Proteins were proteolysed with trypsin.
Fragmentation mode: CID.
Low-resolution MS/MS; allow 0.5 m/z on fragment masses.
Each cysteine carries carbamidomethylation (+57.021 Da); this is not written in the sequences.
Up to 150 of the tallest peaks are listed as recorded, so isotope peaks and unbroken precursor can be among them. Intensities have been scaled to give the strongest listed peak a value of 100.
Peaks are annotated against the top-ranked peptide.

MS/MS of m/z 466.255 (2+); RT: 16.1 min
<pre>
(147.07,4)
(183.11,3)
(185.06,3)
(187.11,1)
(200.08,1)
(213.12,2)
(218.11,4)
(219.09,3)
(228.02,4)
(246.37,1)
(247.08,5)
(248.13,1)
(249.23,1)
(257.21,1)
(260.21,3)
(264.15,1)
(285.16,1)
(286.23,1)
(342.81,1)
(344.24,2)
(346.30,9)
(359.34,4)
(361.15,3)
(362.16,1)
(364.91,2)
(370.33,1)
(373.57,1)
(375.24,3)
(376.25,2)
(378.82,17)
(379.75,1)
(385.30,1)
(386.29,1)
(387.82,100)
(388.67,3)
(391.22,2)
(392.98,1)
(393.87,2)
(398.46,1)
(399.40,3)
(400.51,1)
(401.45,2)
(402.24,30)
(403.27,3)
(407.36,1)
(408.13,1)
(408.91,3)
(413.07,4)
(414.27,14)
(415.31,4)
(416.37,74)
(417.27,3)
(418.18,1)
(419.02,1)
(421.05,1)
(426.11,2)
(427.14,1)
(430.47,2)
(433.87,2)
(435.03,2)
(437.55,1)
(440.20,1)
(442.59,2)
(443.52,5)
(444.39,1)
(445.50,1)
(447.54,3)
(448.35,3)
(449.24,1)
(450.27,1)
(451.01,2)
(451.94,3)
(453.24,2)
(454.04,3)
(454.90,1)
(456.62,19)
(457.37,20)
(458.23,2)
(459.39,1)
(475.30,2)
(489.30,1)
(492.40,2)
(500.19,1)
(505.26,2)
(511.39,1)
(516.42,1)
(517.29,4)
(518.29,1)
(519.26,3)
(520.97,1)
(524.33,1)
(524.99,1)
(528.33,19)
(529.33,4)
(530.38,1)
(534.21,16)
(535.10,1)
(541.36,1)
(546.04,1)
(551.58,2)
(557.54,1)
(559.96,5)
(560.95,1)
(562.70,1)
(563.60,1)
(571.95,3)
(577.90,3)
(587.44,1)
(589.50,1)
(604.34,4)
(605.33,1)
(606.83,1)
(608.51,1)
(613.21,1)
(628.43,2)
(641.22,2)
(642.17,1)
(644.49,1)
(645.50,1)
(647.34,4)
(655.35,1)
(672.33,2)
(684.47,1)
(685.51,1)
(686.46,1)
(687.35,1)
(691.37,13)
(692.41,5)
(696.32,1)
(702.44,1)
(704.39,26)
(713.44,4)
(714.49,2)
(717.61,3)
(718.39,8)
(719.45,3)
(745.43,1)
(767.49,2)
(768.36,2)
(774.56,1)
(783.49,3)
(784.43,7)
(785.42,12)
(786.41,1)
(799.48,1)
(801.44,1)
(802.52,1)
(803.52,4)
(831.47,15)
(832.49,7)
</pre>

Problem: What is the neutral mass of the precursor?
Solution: 930.495 Da. Working: subtract the proton mass 1.00728 from the m/z, then multiply by 2.

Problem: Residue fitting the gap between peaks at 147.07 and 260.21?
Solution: That is a gap of 113.14, so it matches leucine or isoleucine (L/I) (residue mass 113.08).

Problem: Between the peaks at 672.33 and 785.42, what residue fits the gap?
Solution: The interval measures 113.09 and matches leucine or isoleucine (L/I), residue mass 113.08.

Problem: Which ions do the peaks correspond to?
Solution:
m/z 147.07: y1 +K
m/z 260.21: y2 +L
m/z 519.26: y4 +QM
m/z 647.34: y5 +Q
m/z 704.39: y6 +G
m/z 803.52: y7 +V
m/z 402.24: y7++
m/z 228.02: b3 +GAV
m/z 672.33: b7
m/z 785.42: b8 +L
m/z 768.36: b8-NH3
m/z 457.37: precursor-H2O++
m/z 786.41: b8 isotope

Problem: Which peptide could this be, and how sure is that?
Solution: GAVGQQMLK [high]

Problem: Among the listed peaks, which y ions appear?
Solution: y1, y2, y4, y5, y6 and y7.

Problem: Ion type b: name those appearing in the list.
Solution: b3, b7 and b8.